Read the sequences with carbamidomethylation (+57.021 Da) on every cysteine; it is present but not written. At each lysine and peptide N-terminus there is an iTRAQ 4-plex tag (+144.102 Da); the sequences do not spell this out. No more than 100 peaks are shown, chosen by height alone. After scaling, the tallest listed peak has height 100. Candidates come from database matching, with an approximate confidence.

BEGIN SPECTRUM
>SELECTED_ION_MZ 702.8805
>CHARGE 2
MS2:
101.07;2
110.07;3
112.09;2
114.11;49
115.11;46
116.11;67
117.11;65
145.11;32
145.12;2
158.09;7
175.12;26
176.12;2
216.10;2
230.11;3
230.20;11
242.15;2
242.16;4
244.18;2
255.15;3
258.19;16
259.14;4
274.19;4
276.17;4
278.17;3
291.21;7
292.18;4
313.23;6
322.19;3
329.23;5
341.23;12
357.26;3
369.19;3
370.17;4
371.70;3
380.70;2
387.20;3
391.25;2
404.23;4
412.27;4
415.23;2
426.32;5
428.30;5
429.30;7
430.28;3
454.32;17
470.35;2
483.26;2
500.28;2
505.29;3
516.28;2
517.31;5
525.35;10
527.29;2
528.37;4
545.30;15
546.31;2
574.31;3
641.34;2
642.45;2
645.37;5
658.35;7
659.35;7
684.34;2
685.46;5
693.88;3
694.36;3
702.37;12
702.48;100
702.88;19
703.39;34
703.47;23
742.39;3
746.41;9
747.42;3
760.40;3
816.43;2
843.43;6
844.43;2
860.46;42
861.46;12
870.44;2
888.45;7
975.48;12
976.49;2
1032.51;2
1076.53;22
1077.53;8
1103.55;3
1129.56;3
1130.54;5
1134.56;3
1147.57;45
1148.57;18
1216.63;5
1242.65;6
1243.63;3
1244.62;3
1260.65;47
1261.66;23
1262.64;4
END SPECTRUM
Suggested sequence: LATDNTQLQTR (secure, 99%)
Molecular formula: C55[13C]3H101N18[15N]O21; Calculated monoisotopic mass: 1403.7490 Da; Explained intensity: 60%; Bond coverage: 10 of 10; Protein match: Nuclear mitotic apparatus protein 1 (Numa1, E9Q7G0); Residues: 423-433; Observed mass: 1403.746 Da
Matched peaks: 116.11 is tag reporter, 117.11 is tag reporter, 114.11 is tag reporter, 115.11 is tag reporter, 1147.57 is y10, 860.46 is y7, 145.11 is cleaved tag, 175.12 is y1, 1076.53 is y9, 702.88 is precursor^2, 1148.57 is y10 M+1, 258.19 is b1, 545.30 is b4, 975.48 is y8, 861.46 is y7 M+1, 230.20 is a1, 746.41 is y6, 1077.53 is y9 M+1, 888.45 is b7, 158.09 is y1-17, 843.43 is y7-17, 1130.54 is y10-17, 645.37 is y5, 329.23 is b2, 517.31 is y4, 276.17 is y2, 259.14 is y2-17, 412.27 is b3-18, 404.23 is y3, 230.11 is int(TQ), 742.39 is b6-18, 387.20 is y3-17, 693.88 is precursor-18^2, 694.36 is precursor-17^2, 1129.56 is y10-18, 747.42 is y6 M+1, 760.40 is b6, 430.28 is b3, 976.49 is y8 M+1, 242.15 is int(QL), 870.44 is b7-18, 527.29 is b4-18, 101.07 is immonium Q, 641.34 is b5-18, 176.12 is y1 M+1, 546.31 is b4 M+1, 216.10 is int(NT), 112.09 is immonium R-17, 844.43 is y7-17 M+1, 500.28 is y4-17

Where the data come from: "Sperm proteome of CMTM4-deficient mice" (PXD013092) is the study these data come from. Organism of origin: Mus musculus. Recorded for this sample: material: sperm; itraq mix: Cmtm4 knockout and wild type. Protease: trypsin. The data come from Q Exactive.